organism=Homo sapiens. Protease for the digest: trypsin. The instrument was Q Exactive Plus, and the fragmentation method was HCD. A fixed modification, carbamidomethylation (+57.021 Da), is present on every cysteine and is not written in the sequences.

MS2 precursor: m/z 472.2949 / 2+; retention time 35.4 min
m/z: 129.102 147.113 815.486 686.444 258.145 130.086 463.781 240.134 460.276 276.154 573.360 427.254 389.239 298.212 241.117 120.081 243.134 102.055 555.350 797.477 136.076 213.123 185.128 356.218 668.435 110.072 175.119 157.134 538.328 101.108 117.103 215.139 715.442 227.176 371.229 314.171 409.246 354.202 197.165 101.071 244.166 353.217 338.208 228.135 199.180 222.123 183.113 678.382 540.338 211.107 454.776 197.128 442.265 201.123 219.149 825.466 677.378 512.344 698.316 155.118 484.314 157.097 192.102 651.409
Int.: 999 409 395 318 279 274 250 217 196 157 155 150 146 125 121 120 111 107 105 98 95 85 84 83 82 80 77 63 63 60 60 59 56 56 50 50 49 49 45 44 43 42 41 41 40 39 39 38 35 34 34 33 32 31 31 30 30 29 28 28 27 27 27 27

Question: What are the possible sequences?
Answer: {"KELLALEK": 0.99}

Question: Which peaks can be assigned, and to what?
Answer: y1-H2O = 129.102 | y1 = 147.113 | y7 = 815.486 | y6 = 686.444 | b2 = 258.145 | y1-NH3 = 130.086 | precursor-NH3++ = 463.781 | b2-H2O = 240.134 | y4 = 460.276 | y2 = 276.154 | y5 = 573.360 | ELLA internal = 427.254 | y3 = 389.239 | LLA internal = 298.212 | b2-NH3 = 241.117 | EL internal = 243.134 | E immonium = 102.055 | b5 = 555.350 | b7 = 797.477 | LA internal = 185.128 | ELL internal = 356.218 | b6 = 668.435 | LA-CO internal = 157.134 | b5-NH3 = 538.328 | a1 = 101.108 | EL-CO internal = 215.139 | LL internal = 227.176 | b3 = 371.229 | ALE internal = 314.171 | b3-NH3 = 354.202 | b3-H2O = 353.217 | ELL-H2O internal = 338.208 | LL-CO internal = 199.180 | y4-H2O = 442.265 | b4 = 484.314 | b6-NH3 = 651.409